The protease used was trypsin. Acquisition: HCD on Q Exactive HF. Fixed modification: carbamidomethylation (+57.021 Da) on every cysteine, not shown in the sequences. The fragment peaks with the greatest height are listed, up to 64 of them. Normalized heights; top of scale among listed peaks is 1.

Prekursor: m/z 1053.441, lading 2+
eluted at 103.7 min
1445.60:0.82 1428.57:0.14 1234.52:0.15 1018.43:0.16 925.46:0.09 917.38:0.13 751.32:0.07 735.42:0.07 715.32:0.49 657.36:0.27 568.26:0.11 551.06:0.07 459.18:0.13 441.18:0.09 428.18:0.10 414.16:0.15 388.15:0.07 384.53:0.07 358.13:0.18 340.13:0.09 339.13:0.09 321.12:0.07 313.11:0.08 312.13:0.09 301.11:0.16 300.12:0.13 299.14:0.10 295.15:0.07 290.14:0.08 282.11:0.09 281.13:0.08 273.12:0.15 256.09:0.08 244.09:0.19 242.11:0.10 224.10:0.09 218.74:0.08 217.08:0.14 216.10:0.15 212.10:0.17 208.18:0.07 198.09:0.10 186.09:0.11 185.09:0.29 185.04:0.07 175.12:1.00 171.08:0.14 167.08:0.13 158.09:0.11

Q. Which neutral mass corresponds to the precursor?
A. From (m/z − 1.00728) × 2 we get 2104.867 Da.

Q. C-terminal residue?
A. Arginine, written R.

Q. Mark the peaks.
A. 175.12 y1 +R, 290.14 y2 +D, 568.26 y4 +FM, 715.32 y5 +F, 917.38 y7 +SD, 1018.43 y8 +T, 1445.60 y12, 186.09 b3 +GGA, 358.13 b5 +GD, 459.18 b6 +T, 273.12 y2-NH3, 1428.57 y12-NH3, 340.13 b5-H2O, 441.18 b6-H2O, 158.09 a3, 212.10 int(PN), 217.08 int(DT), 244.09 int(AGD), 281.13 int(PNS-H2O), 295.15 int(FF), 299.14 int(PNS), 301.11 int(GAGD)

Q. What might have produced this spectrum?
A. GGAGDTTTPNSETSDFFMDR (0.99)

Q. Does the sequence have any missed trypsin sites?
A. There are none.